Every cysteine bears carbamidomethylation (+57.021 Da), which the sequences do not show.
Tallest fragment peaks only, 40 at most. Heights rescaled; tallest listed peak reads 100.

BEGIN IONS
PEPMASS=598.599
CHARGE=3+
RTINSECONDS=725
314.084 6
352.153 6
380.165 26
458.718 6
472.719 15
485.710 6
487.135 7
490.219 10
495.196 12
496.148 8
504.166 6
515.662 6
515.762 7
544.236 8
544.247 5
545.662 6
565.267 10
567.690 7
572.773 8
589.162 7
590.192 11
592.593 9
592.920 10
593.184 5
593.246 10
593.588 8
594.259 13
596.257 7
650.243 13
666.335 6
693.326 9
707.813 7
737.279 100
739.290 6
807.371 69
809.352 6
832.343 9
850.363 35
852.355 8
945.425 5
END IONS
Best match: YPHD(-18.01)VVNHLSCDEAR (doubtful)
Observed mass: 1792.775 Da
Fragment assignments:
* 380.165 = b3-H2O+
* 472.719 = b8++
* 490.219 = y4+
* 495.196 = b4+
* 544.247 = y14+++
* 572.773 = b10++
* 592.593 = p-H2O+++
* 592.920 = p-NH3+++
* 594.259 = b5+
* 650.243 = y5+
* 693.326 = b6+
* 737.279 = y6+
* 807.371 = b7+
* 850.363 = y7+

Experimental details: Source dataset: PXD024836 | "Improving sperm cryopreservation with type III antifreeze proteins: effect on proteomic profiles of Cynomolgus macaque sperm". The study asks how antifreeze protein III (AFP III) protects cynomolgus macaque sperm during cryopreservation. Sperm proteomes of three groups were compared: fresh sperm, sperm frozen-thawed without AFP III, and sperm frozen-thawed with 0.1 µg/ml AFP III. Digestion: trypsin. Mass spectrometer: timsTOF Pro.